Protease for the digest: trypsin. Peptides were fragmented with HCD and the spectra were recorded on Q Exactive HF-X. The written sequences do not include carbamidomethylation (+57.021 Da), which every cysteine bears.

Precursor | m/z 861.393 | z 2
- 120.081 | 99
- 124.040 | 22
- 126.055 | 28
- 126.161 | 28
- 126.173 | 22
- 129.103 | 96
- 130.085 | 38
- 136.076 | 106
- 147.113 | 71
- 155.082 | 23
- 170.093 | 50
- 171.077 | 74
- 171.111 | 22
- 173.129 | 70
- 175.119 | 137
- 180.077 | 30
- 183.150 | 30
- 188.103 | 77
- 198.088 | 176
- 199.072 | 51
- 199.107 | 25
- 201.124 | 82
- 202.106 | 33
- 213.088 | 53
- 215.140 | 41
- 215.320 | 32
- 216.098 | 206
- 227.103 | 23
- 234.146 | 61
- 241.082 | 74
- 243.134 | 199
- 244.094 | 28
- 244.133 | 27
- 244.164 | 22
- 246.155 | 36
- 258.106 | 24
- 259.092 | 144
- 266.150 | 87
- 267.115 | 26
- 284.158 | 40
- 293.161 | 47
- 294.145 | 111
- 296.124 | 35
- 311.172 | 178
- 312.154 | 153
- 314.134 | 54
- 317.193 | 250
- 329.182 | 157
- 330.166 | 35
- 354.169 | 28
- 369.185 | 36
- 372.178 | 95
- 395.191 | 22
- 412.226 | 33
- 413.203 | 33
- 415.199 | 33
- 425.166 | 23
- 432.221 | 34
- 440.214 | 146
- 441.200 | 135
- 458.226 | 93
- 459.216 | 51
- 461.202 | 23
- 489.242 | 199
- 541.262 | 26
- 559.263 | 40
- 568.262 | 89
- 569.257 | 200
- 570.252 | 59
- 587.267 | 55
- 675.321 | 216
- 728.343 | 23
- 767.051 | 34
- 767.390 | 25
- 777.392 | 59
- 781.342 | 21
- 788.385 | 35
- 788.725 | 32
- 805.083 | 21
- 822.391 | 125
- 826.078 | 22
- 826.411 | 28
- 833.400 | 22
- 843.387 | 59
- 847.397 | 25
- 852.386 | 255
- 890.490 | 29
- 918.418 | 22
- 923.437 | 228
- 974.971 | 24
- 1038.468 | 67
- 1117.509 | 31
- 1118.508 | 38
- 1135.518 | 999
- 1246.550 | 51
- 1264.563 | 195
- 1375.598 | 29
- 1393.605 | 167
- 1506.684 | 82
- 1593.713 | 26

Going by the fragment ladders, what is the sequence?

For precursor m/z 861.393 and charge 2+: neutral mass 1720.771 Da.

y series from the C-terminal end, starting value H2O + H+ (19.018):
y1 175.119: +156.101 = R
y2 246.155: +71.036 = A
y3 317.193: +71.038 = A
y4 432.221: +115.028 = D
y5 489.242: +57.021 = G
y6 675.321: +186.079 = W
y7 822.391: +147.070 = F
y8 923.437: +101.046 = T
y9 1038.468: +115.031 = D
y10 1135.518: +97.050 = P
y11 1264.563: +129.045 = E
y12 1393.605: +129.042 = E
y13 1506.684: +113.079 = L/I
y14 1593.713: +87.029 = S
Spacing between the final y ion and MH+: 128.07 = Q

b-ion series, N-terminus onward, starting at 1.007 (a proton):
b2 216.098: +215.091 = perhaps N + T, or Q + S (order unknown)
b3 329.182: +113.084 = L/I
b4 458.226: +129.044 = E
b5 587.267: +129.041 = E

This spectrum was matched to QSLEEPDTFWGDAAR, which has a computed mass of 1720.769 Da. The mass differences alone cannot distinguish L from I.

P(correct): 0.99
Matched peaks:
- 120.081: immonium F
- 173.129: SL-CO internal
- 175.119: y1
- 188.103: a2
- 198.088: b2-H2O
- 199.072: b2-NH3
- 199.107: EP-CO internal
- 201.124: SL internal
- 213.088: PD internal
- 215.140: LE-CO internal
- 216.098: b2
- 227.103: EP internal
- 241.082: EE-H2O internal
- 243.134: LE internal
- 244.094: GDA internal
- 246.155: y2
- 258.106: DAA internal
- 259.092: EE internal
- 296.124: PDT-H2O internal
- 311.172: b3-H2O
- 312.154: b3-NH3
- 314.134: PDT internal
- 317.193: y3
- 329.182: b3
- 330.166: SLE internal
- 354.169: LEE-H2O internal
- 372.178: LEE internal
- 432.221: y4
- 440.214: b4-H2O
- 441.200: b4-NH3
- 458.226: b4
- 461.202: PDTF internal
- 489.242: y5
- 559.263: y10-H2O++
- 568.262: y10++
- 569.257: b5-H2O
- 587.267: b5
- 675.321: y6
- 781.342: b7-H2O
- 822.391: y7
- 852.386: parent-H2O++
- 923.437: y8
- 1038.468: y9
- 1117.509: y10-H2O
- 1118.508: y10-H2O isotope
- 1135.518: y10
- 1246.550: y11-H2O
- 1264.563: y11
- 1375.598: y12-H2O
- 1393.605: y12
- 1506.684: y13
- 1593.713: y14